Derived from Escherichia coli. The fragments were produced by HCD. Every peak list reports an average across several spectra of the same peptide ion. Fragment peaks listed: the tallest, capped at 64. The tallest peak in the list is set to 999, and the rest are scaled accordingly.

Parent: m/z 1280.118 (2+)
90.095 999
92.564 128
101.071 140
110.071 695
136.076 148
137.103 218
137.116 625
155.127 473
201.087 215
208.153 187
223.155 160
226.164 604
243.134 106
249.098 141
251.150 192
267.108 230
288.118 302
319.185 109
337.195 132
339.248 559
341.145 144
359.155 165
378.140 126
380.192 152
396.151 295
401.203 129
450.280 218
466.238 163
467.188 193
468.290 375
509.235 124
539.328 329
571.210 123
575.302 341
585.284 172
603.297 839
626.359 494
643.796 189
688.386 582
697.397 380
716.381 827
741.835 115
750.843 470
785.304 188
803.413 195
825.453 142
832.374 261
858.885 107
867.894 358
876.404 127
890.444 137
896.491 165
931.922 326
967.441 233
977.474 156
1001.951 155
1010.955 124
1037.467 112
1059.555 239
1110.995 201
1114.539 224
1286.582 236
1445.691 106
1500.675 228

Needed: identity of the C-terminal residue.
Lysine, i.e. K.

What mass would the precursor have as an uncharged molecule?
A neutral mass of 2558.221 Da follows from (m/z − 1.00728) × 2.

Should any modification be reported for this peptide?
Yes, namely a heavy SILAC label on K1 and a heavy SILAC label on K24.

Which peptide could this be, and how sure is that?
K[Label:13C(6)15N(2)]AEEHISSSHGDVDYAQASAELAK[Label:13C(6)15N(2)] - 0.99

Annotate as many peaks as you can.
imm(Q) = 101.07; imm(H) = 110.07; imm(Y) = 136.08; y1-18 = 137.12; y1 = 155.13; int. AE = 201.09; b2 = 208.15; int. HI-28 = 223.16; y2 = 226.16; int. EL = 243.13; int. EH-18 = 249.10; int. HI = 251.15; int. EH = 267.11; int. SAE = 288.12; b3-18 = 319.19; b3 = 337.20; y3 = 339.25; int. ASAE = 359.16; int. EEH-18 = 378.14; int. EHI = 380.19; int. EEH = 396.15; int. SAEL = 401.20; y4-18 = 450.28; b4 = 466.24; int. AEEH = 467.19; y4 = 468.29; int. EEHI = 509.24; y5 = 539.33; a5 = 575.30; b5-18 = 585.28; b5 = 603.30; y6 = 626.36; b12^2 = 643.80; a6 = 688.39; y7 = 697.40; b6 = 716.38; b14-18^2 = 741.84; b14^2 = 750.84; b7 = 803.41; y8 = 825.45; b15^2 = 832.37; b16-18^2 = 858.89; b16^2 = 867.89; b8 = 890.44; y9 = 896.49; b17^2 = 931.92; b18^2 = 967.44; b9 = 977.47; b19-18^2 = 1001.95; b19^2 = 1010.96; b20-18^2 = 1037.47; y10 = 1059.56; b21^2 = 1111.00; b10 = 1114.54; b12 = 1286.58; y14 = 1445.69; b14 = 1500.68

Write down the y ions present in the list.
y1, y2, y3, y4, y5, y6, y7, y8, y9, y10 and y14.

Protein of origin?
ATP synthase epsilon chain (atpC, P0A6E6), residues 101 to 124.

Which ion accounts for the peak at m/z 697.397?
The ion at m/z 697.397 is y7, corresponding to the last 7 residues (ASAELAK), charge 1+.

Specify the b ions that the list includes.
b2, b3, b4, b5, b6, b7, b8, b9, b10, b12, b14, b15, b16, b17, b18, b19 and b21.